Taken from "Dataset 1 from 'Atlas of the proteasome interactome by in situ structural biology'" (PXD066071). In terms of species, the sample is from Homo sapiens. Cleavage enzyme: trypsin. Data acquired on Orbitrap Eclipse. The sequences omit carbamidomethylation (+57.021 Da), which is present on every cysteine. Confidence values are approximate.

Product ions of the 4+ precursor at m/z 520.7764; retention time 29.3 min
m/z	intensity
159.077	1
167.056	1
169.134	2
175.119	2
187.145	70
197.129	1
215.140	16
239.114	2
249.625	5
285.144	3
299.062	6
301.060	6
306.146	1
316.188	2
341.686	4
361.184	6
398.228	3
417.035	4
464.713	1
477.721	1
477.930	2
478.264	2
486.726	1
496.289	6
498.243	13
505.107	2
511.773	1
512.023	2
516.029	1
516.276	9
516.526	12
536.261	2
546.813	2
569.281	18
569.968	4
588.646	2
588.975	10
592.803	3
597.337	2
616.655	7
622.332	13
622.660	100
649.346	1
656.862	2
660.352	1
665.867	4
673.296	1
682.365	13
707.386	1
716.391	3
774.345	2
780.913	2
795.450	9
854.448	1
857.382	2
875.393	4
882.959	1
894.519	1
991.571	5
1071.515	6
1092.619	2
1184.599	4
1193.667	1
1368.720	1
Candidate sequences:
* TITGFQ(+0.98)THTTPVLLAHGER (prob. 0.99)
Modifications: deamidation on Q6
Calculated mass: 2079.0749 Da
Precursor error: +0.8 ppm
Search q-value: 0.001
Species: Homo sapiens
Observed mass: 2079.076 Da
Residues whose order the peaks leave open: G17-E18
Labelled peaks:
175.119 y1
361.184 y3
498.243 y4
249.625 y4 2+
569.281 y5
285.144 y5 2+
682.365 y6
341.686 y6 2+
795.450 y7
398.228 y7 2+
894.519 y8
991.571 y9
496.289 y9 2+
1092.619 y10
546.813 y10 2+
1193.667 y11
597.337 y11 2+
665.867 y12 2+
716.391 y13 2+
477.930 y13 3+
780.913 y14 2+
854.448 y15 2+
569.968 y15 3+
882.959 y16 2+
588.975 y16 3+
622.660 y17 3+
660.352 y18 3+
215.140 b2
316.188 b3
656.862 y12-H2O 2+
707.386 y13-H2O 2+
197.129 b2-H2O
1071.515 b10-H2O
536.261 b10-H2O 2+
187.145 a2
516.276 p-H2O 4+
516.526 p-NH3 4+
159.077 int(TG)
239.114 int(TH)
306.146 int(TGF)
478.264 y13 3+ isotope